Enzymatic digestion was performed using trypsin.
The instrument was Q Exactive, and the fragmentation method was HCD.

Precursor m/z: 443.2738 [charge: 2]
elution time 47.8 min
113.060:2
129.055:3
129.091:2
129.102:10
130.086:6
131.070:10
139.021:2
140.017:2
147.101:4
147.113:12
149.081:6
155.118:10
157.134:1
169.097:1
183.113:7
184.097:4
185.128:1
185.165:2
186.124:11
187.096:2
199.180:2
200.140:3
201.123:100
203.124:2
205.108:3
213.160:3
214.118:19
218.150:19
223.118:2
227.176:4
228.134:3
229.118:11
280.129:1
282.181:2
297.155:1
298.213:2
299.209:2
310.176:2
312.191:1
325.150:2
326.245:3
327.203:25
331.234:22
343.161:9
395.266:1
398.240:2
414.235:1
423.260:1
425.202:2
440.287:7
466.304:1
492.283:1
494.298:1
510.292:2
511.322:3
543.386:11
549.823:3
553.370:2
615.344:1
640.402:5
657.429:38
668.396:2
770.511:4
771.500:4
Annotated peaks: y1+ at 147.113 | y2+ at 218.150 | y3+ at 331.234 | b2+ at 228.134 | b3+ at 327.203 | b4+ at 440.287 | b6+ at 668.396 | y1-H2O+ at 129.102 | y1-NH3+ at 130.086 | y2-NH3+ at 201.123 | y6-H2O+ at 640.402 | b3-NH3+ at 310.176 | b4-NH3+ at 423.260 | a2+ at 200.140 | a3+ at 299.209 | internal LA-CO at 157.134 | internal LA at 185.128 | internal VL-CO at 185.165 | internal NV-CO at 186.124 | internal VL at 213.160 | internal NV at 214.118 | internal LD at 229.118
First choice: LNVLDLAK 98%
Modified residues: none; Molecular formula: C40H72N10O12; Calculated monoisotopic mass: 884.5331 Da; Precursor mass error: -0.1 ppm; Backbone bonds with an ion: 6 of 7; Measured neutral mass: 884.533 Da